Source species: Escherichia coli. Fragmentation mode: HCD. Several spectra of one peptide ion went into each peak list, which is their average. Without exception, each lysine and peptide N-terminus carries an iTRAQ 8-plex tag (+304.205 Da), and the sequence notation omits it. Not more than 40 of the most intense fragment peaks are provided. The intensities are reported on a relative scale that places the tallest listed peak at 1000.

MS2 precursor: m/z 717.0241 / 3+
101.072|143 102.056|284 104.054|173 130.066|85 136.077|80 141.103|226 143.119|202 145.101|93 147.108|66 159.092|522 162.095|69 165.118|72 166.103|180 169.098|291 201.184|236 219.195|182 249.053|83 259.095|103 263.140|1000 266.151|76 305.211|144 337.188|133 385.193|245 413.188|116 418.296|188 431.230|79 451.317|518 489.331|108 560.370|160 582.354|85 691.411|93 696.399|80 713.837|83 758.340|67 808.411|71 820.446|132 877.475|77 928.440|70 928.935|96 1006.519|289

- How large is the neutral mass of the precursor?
  Neutral mass: 2148.050 Da; formula: (m/z − 1.00728) × 3.

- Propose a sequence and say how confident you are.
  LAAMEGEWQTEPAPAPF
Reliability: 0.99

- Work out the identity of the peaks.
  263.14 → y2
159.09 → Imm-W
169.10 → PA internal
1006.52 → b7
102.06 → Imm-E
141.10 → PA-CO internal
418.30 → b1
104.05 → Imm-M
560.37 → b3
305.21 → cleaved tag
101.07 → Imm-Q
337.19 → PAPA internal
820.45 → b5
489.33 → b2
691.41 → b4
431.23 → y4
877.48 → b6
266.15 → PAP internal

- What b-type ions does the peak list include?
  b1, b2, b3, b4, b5, b6 and b7.

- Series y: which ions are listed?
  y2 and y4.

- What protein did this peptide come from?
  Cytochrome bd-II ubiquinol oxidase subunit 1 (appC, P26459), residues 253 to 269.